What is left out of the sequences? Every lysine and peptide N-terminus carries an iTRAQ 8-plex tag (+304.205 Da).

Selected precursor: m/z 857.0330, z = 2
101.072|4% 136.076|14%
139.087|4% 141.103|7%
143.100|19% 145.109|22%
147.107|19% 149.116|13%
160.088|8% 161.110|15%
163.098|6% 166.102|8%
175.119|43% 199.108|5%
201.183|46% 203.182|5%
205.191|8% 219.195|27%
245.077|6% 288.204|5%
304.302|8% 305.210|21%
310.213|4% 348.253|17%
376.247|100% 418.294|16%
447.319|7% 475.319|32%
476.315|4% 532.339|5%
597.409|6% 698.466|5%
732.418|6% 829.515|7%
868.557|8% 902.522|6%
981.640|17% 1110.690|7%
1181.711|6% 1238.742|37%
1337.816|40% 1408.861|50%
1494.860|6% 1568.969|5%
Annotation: b1+ = 376.247 | y1+ = 175.119 | y13+ = 1337.816 | y12+ = 1238.742 | b2+ = 475.319 | whole tag = 305.210 | y9+ = 981.640 | a1+ = 348.253 | y8+ = 868.557 | y10+ = 1110.690 | a2+ = 447.319 | b5+ = 732.418 | y5+ = 597.409 | b7+ = 902.522 | y11+ = 1181.711 | b3+ = 532.339 | y6+ = 698.466 | internal TP = 199.108 | y2+ = 288.204 | internal PVI = 310.213
Possible identities: {"AVGAELGITPVIIR": "99%"}
PTMs: only the fixed ones; Molecular formula: C71[13C]7H137N20[15N]O21; Share of listed intensity explained: 54%; From protein: Aminopeptidase like 1 (A0A3Q1GBX2); Organism: Acanthochromis polyacanthus; Residues whose order the peaks leave open: P10-I12

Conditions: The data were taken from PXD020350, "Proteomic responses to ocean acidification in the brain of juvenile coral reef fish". The sample originates from Acanthochromis polyacanthus. The study examines how elevated CO2 (short-term, long-term developmental and inter-generational exposure) affects the brain proteome of 5-week-old juvenile spiny damselfish whose parents were either behaviourally sensitive or tolerant to elevated CO2. Pools of three brains per treatment and parental phenotype were labelled with iTRAQ 8-plex, giving two experiments (two family lines) each mixing four CO2 treatments for two parental phenotypes. Experimental condition: material: whole brain; time: juvenile, 5 weeks old; extract: protein, tryptic peptides, SCX fractionated; mixed channels: control and elevated CO2 (short-term, long-term, inter-generational) for sensitive and tolerant parental phenotypes. Peptides were produced with trypsin as the protease. These spectra were measured on Q Exactive HF.